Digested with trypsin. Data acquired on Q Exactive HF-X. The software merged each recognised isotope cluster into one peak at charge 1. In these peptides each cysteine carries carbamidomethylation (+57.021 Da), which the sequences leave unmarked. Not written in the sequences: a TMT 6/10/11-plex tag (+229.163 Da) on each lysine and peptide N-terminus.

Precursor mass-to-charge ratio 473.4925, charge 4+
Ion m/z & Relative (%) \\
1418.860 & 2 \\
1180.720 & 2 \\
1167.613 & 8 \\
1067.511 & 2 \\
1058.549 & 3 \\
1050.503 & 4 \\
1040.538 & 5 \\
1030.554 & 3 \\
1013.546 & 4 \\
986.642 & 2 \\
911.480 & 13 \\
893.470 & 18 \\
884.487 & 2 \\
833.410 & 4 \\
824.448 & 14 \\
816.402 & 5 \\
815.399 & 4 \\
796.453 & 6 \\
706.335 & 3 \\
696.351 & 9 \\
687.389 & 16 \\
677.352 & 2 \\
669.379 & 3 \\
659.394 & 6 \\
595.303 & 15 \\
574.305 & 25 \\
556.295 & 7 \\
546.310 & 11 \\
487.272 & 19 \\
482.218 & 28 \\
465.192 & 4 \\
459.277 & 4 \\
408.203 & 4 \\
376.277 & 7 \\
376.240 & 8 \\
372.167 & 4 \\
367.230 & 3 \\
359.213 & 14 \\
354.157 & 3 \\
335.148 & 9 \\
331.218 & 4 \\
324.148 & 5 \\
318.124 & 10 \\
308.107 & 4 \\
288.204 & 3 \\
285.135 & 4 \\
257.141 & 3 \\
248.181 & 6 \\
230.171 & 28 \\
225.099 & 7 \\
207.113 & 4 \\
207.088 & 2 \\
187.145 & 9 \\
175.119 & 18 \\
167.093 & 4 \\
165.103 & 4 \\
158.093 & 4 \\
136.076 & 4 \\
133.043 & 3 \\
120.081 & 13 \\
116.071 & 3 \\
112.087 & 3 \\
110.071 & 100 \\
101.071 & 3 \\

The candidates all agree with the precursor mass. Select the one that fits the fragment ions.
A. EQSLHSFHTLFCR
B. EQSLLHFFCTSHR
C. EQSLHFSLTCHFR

The answer is A, EQSLHSFHTLFCR.

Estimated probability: 0.99
Fragment matches:
Q immonium: 101.071
H immonium: 110.071
R-NH3 immonium: 112.087
F immonium: 120.081
C(cam) immonium: 133.043
y1-NH3: 158.093
y1: 175.119
internal HS-H2O: 207.088
internal HS: 225.099
whole tag: 230.171
internal FH-CO: 257.141
internal FH: 285.135
internal FC: 308.107
y2-NH3: 318.124
a1: 331.218
y2: 335.148
internal HSF-H2O: 354.157
b1: 359.213
internal HSF: 372.167
y6-H2O²⁺: 408.203
a2: 459.277
y3-NH3: 465.192
y3: 482.218
b2: 487.272
a3: 546.310
b3-H2O: 556.295
b3: 574.305
y4: 595.303
a4: 659.394
b4-H2O: 669.379
b4: 687.389
y5: 696.351
a5: 796.453
y6-H2O: 815.399
b5: 824.448
y6: 833.410
b6-H2O: 893.470
b6: 911.480
a7: 1030.554
b7-H2O: 1040.538
b7: 1058.549
y8: 1067.511